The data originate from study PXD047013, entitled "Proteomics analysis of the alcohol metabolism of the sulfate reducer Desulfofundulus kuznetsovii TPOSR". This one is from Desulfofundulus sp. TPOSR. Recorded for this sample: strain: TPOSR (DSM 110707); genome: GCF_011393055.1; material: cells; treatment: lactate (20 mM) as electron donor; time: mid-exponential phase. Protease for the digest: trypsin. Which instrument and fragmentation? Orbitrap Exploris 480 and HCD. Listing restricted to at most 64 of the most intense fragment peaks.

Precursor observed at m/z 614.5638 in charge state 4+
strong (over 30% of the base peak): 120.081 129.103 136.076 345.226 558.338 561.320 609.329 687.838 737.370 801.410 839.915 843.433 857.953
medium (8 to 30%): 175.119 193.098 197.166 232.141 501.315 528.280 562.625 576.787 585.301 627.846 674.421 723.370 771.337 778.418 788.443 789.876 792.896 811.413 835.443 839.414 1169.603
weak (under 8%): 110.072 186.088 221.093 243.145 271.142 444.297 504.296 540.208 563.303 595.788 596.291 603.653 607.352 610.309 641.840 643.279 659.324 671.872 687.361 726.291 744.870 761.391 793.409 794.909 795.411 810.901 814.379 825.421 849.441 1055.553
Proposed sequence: DGETHWKHGGIVGVFGYGGGVIGR, firm
Molecular formula: C111H163N33O31; Calculated mass: 2454.2193 Da; Error: +2.8 ppm; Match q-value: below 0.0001; Precursor neutral mass: 2454.226 Da
Ion assignments: Y immonium 136.076 | b14++ 737.370 | F immonium 120.081 | b16++ isotope 839.915 | b13++ 687.838 | y6+ 558.338 | y3+ 345.226 | b16++ 839.414 | y9+ 835.443 | y5+ 501.315 | y8+ 778.418 | y1+ 175.119 | int(GY-CO) 193.098 | y2+ 232.141 | b15++ 810.901 | precursor-NH3++++ 610.309 | y4+ 444.297 | b12++ 659.324 | int(GY) 221.093 | b6+ 726.291 | H immonium 110.072 | b5+ 540.208 | int(GGGV) 271.142 | y8-NH3+ 761.391